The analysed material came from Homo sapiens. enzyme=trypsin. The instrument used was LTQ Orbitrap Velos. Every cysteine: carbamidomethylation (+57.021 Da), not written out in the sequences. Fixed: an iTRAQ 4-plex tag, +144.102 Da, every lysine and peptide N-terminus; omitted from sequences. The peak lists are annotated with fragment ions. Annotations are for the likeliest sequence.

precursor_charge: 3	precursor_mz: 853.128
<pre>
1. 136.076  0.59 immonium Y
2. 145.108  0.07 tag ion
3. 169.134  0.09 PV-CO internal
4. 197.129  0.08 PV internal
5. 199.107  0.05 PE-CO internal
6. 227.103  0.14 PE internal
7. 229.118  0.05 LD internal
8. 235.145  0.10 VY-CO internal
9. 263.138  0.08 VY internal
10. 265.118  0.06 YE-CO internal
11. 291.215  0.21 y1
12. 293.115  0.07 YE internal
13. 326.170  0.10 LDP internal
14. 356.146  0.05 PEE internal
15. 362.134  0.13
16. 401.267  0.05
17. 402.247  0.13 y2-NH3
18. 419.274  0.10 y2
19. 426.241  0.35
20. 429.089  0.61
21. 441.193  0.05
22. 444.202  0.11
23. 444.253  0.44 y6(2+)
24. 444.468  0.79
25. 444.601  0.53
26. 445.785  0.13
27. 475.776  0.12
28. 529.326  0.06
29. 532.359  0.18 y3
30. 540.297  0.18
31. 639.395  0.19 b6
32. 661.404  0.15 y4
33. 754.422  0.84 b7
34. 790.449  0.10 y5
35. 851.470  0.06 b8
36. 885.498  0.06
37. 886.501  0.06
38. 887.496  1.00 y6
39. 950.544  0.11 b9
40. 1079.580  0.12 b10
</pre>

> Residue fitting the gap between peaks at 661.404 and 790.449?
Gap of 129.045 observed, consistent with residue mass 129.043 for glutamate (E).

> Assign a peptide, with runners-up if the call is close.
#1 LGPGGLDPVEVYESLPEELQK: 0.99

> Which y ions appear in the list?
y1, y2, y3, y4, y5 and y6.

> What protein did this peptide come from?
Hsp90 co-chaperone Cdc37 (CDC37, Q16543), residues 287 to 307.